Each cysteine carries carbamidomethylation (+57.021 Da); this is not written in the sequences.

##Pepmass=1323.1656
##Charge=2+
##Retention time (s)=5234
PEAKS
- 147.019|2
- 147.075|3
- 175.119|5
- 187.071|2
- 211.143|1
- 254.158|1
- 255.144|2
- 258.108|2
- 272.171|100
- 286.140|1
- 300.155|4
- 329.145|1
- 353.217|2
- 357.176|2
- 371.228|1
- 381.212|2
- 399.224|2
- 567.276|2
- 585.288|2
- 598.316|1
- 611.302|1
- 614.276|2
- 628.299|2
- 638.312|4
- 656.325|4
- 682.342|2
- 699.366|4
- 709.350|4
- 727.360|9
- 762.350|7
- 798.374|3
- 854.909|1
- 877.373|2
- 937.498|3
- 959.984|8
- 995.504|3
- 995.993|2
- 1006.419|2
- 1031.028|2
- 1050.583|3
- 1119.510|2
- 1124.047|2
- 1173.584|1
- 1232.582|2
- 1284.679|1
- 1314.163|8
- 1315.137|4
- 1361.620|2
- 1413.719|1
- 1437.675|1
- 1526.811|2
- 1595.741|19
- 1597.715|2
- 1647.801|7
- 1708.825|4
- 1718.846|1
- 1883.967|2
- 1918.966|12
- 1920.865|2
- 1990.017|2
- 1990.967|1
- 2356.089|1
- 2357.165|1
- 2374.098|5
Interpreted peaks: 272.171: y2; 1595.741: y13; 1918.966: y16; 727.360: b8; 959.984: y16^2; 1314.163: prec-18^2; 762.350: y6; 175.119: y1; 300.155: b3; 656.325: b7; 709.350: b8-18; 638.312: b7-18; 699.366: a8; 1708.825: y14; 1050.583: b11; 798.374: y13^2; 937.498: b10; 995.504: y17^2; 1232.582: y10; 357.176: internal VGEA; 877.373: y7; 381.212: b4-18; 258.108: internal GEA; 1119.510: y9; 1124.047: y20^2; 1006.419: y8; 567.276: b6-18; 1883.967: b18; 187.071: b2; 255.144: y2-17; 1361.620: y11; 585.288: b6; 1990.017: y17; 399.224: b4; 1526.811: b15; 353.217: internal AAPI; 1031.028: y18^2; 1173.584: y21^2; 286.140: internal VGE; 211.143: internal PI; 329.145: internal GEAA; 254.158: y2-18; 371.228: a4; 1413.719: b14; 1284.679: b13; 854.909: y14^2
Interpretation: EGIVGEAAPILPHEILEDNNFDPR
How sure: confident, 99%
Precursor mass error: +1.3 ppm
Bonds covered: 16 of 23
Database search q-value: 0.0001
Observed mass: 2644.317 Da
Residues the ladder does not order: E1-G2, G5-E6, P9-I10, P12-H13, N19-D22

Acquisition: The biological material was derived from Marchantia polymorpha. Recorded for this sample: run type: fraction series; material: thallus with rhizoids; pooled conditions: Tak-1, Tak-2, Mpfer-1, Mpmri-1; extract: strong cation exchange fractionation; fraction: SCX fraction 7. The digest was prepared with trypsin. These are HCD spectra acquired on Q Exactive Plus.